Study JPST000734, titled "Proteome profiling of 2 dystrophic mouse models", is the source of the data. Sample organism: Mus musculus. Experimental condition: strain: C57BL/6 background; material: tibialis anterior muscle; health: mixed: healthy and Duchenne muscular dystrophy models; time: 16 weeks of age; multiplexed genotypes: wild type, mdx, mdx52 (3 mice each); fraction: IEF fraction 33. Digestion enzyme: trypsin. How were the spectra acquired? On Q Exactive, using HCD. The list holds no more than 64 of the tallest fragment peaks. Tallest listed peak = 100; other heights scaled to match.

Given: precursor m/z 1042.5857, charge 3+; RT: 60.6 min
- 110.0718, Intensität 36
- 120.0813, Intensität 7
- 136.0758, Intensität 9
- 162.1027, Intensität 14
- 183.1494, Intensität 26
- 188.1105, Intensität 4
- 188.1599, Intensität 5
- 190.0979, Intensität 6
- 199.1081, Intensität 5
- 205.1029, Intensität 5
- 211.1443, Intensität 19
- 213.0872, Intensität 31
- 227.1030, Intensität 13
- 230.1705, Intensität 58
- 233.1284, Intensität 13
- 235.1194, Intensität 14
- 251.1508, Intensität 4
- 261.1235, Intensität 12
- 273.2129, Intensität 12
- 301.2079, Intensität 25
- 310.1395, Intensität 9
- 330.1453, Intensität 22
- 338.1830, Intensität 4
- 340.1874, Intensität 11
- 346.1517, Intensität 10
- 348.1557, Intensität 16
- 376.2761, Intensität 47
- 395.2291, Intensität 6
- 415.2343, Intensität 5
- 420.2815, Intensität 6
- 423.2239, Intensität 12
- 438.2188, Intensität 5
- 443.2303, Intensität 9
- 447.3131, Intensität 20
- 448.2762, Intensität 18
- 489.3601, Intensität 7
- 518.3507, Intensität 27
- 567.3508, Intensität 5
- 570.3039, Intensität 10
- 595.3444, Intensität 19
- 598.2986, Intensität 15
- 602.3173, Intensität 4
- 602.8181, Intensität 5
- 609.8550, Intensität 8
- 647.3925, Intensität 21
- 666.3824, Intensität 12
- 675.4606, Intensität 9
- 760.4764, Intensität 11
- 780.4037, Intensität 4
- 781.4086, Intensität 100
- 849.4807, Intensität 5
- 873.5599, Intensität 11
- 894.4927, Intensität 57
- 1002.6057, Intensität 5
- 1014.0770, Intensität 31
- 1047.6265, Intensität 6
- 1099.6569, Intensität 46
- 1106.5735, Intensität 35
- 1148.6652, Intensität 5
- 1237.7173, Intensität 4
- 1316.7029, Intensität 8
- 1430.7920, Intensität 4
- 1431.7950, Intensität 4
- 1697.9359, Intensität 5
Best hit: (tmt)-AFFADLPDPLIPYSLHPELLEAAK(tmt)
Certainty: high
Runners-up: nothing close
Modifications: a TMT 6/10/11-plex tag on the N-terminus and a TMT 6/10/11-plex tag on K24
Monoisotopic mass: 3124.7255 Da
Share of listed intensity explained: 83%
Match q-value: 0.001
Species: Mus musculus
Observed mass: 3124.735 Da
Order not fixed by the main ion series: P7-D8, P9-L10, I11-H16
Ion assignments:
- 110.0718, Intensität 36 [immonium H]
- 120.0813, Intensität 7 [immonium F]
- 136.0758, Intensität 9 [immonium Y]
- 162.1027, Intensität 14 [unassigned]
- 183.1494, Intensität 26 [LP-CO internal]
- 188.1105, Intensität 4 [unassigned]
- 188.1599, Intensität 5 [unassigned]
- 190.0979, Intensität 6 [unassigned]
- 199.1081, Intensität 5 [PE-CO internal]
- 205.1029, Intensität 5 [unassigned]
- 211.1443, Intensität 19 [LP internal]
- 213.0872, Intensität 31 [PD internal]
- 227.1030, Intensität 13 [PE internal]
- 230.1705, Intensität 58 [tag ion]
- 233.1284, Intensität 13 [PY-CO internal]
- 235.1194, Intensität 14 [HP internal]
- 251.1508, Intensität 4 [LH internal]
- 261.1235, Intensität 12 [PY internal]
- 273.2129, Intensität 12 [a1]
- 301.2079, Intensität 25 [b1]
- 310.1395, Intensität 9 [PDP internal]
- 330.1453, Intensität 22 [PYS-H2O internal]
- 338.1830, Intensität 4 [SLH internal]
- 340.1874, Intensität 11 [PEL internal]
- 346.1517, Intensität 10 [unassigned]
- 348.1557, Intensität 16 [PYS internal]
- 376.2761, Intensität 47 [y1]
- 395.2291, Intensität 6 [unassigned]
- 415.2343, Intensität 5 [unassigned]
- 420.2815, Intensität 6 [a2]
- 423.2239, Intensität 12 [LPDP internal]
- 438.2188, Intensität 5 [unassigned]
- 443.2303, Intensität 9 [unassigned]
- 447.3131, Intensität 20 [y2]
- 448.2762, Intensität 18 [b2]
- 489.3601, Intensität 7 [unassigned]
- 518.3507, Intensität 27 [y3]
- 567.3508, Intensität 5 [a3]
- 570.3039, Intensität 10 [unassigned]
- 595.3444, Intensität 19 [b3]
- 598.2986, Intensität 15 [PYSLH internal]
- 602.3173, Intensität 4 [unassigned]
- 602.8181, Intensität 5 [unassigned]
- 609.8550, Intensität 8 [y9-H2O++]
- 647.3925, Intensität 21 [y4]
- 666.3824, Intensität 12 [b4]
- 675.4606, Intensität 9 [unassigned]
- 760.4764, Intensität 11 [y5]
- 780.4037, Intensität 4 [unassigned]
- 781.4086, Intensität 100 [b5]
- 849.4807, Intensität 5 [unassigned]
- 873.5599, Intensität 11 [y6]
- 894.4927, Intensität 57 [b6]
- 1002.6057, Intensität 5 [y7]
- 1014.0770, Intensität 31 [unassigned]
- 1047.6265, Intensität 6 [unassigned]
- 1099.6569, Intensität 46 [y8]
- 1106.5735, Intensität 35 [b8]
- 1148.6652, Intensität 5 [unassigned]
- 1237.7173, Intensität 4 [unassigned]
- 1316.7029, Intensität 8 [b10]
- 1430.7920, Intensität 4 [unassigned]
- 1431.7950, Intensität 4 [unassigned]
- 1697.9359, Intensität 5 [unassigned]